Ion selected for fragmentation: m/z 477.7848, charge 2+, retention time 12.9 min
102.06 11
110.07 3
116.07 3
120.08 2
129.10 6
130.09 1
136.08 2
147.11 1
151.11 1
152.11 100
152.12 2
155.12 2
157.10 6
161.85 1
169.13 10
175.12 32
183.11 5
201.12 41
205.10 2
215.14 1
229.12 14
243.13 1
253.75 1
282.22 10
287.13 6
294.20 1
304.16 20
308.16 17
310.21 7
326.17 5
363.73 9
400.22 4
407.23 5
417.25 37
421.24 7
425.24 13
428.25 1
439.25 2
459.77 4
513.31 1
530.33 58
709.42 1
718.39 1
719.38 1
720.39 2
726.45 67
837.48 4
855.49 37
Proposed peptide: VEK(+68.03)LIER
ID confidence: 0.99
Modifications: crotonylation on K3; Chemical formula: C43H75N11O13; Cleavages seen: 6 of 6; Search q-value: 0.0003; From protein: PhoH-like protein (ybeZ, P0A9K5); Location: 212-218; Taxon: Escherichia coli; Stretches of unproven order: none
What each peak is: 175.12 [y1], 304.16 [y2], 417.25 [y3], 530.33 [y4], 726.45 [y5], 363.73 [y5²⁺], 855.49 [y6], 428.25 [y6²⁺], 229.12 [b2], 425.24 [b3], 287.13 [y2-NH3], 400.22 [y3-NH3], 513.31 [y4-NH3], 709.42 [y5-NH3], 837.48 [y6-H2O], 407.23 [b3-H2O], 201.12 [a2], 215.14 [int(IE-CO)], 243.13 [int(IE)], 282.22 [int(K(+68.03)L-CO)], 308.16 [int(EK(+68.03)-H2O)], 310.21 [int(K(+68.03)L)], 326.17 [int(EK(+68.03))], 421.24 [int(EK(+68.03)L-H2O)], 439.25 [int(EK(+68.03)L)], 102.06 [imm. E]

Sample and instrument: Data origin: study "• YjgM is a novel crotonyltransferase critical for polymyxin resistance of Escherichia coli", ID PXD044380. The sample originates from Escherichia coli. The proteins were cleaved with trypsin. MS/MS on Q Exactive, fragmentation by HCD.